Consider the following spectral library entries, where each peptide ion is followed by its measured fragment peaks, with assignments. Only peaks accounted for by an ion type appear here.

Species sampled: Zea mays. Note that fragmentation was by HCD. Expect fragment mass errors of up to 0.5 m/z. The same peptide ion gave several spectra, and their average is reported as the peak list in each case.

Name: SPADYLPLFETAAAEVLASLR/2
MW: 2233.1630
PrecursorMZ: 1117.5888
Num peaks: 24
371.25 18 b4
506.32 13 a5
516.29 9 b5-H2O
534.33 18 b5
542.45 2 y5-NH3
619.43 15 a6
658.52 6 y6
744.51 1 b7
858.62 8 y8
929.65 9 y9
1000.69 9 y10
1001.67 4 y10+i
1101.73 14 y11
1102.72 7 y11+i
1230.78 15 y12
1231.75 10 y12+i
1490.97 5 y14
1491.95 4 y14+i
1588.04 100 y15
1589.00 93 y15+i
1701.09 7 y16
1702.10 7 y16+i
1864.11 2 y17
1865.01 2 y17+i
Estimated confidence: almost certain

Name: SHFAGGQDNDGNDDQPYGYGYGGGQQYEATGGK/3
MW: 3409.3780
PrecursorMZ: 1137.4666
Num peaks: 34
136.09 18 Y immonium
186.21 11 y2-H2O
225.09 22 b2
261.18 49 y3
362.25 31 y4
372.21 21 b3
433.34 23 y5
443.24 21 b4
562.35 18 y6
685.42 17 b7
725.42 39 y7
800.49 14 b8
836.50 14 y8-NH3
853.55 14 y8
869.39 11 y17-H2O^2
896.47 11 b9-H2O
914.38 20 b9
927.16 100 y18^2
1038.66 23 y10
1095.54 31 y11
1134.58 12 y12-H2O
1152.65 79 y12
1153.72 46 y12+i
1200.42 13 b12
1315.69 46 y13
1372.68 53 y14
1373.73 41 y14+i
1413.48 15 b14-NH3
1430.58 29 b14
1541.67 12 b15-NH3
1558.73 43 b15
1559.76 24 b15+i
1592.81 14 y16
1852.85 11 y18
Estimated confidence: almost certain

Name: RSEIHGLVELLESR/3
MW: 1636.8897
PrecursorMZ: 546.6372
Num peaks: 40
158.13 3 y1-NH3
175.18 7 y1
227.22 2 b2-NH3
245.21 3 y2-NH3
262.23 25 y2
298.25 17 b8^3
312.30 47 b5^2
340.83 100 b6^2
345.31 3 a3
373.23 21 b3
374.33 5 b3+i
391.27 9 y3
397.35 42 b7^2
446.87 16 b8^2
458.36 8 a4
486.36 39 b4
504.40 20 y4
505.41 3 y4+i
511.34 24 b9^2
568.04 9 b10^2 or y10-H2O^2
577.07 4 y10^2
595.46 4 a5
617.47 29 y5
618.44 5 y5+i
623.44 10 b5
680.48 17 b6
681.50 3 b6+i
728.53 7 y6-H2O
746.49 56 y6
747.45 11 y6+i
793.52 8 b7
794.56 2 b7+i
845.59 43 y7
846.56 11 y7+i
892.61 3 b8
958.67 12 y8
959.68 3 y8+i
1015.65 28 y9
1016.65 8 y9+i
1021.65 3 b9
Estimated confidence: almost certain

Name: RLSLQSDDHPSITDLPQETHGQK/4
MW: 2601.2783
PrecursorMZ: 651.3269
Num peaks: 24
147.14 6 y1
332.31 7 y3
357.26 4 b3
462.75 19 y8^2
469.36 6 y4
527.01 9 b9^2
570.42 9 y5
619.06 10 b11^2
666.62 11 b12-H2O^2
699.47 12 y6
700.45 6 y6+i
717.19 12 b13-H2O^2
774.69 16 b14-H2O^2
783.72 100 b14^2
800.52 9 b7
827.52 8 y7
828.49 6 y7+i
840.17 22 b15^2
915.56 16 b8
916.53 9 b8+i
924.55 22 y8
925.52 13 y8+i
1052.60 17 b9
1053.59 11 b9+i
Estimated confidence: almost certain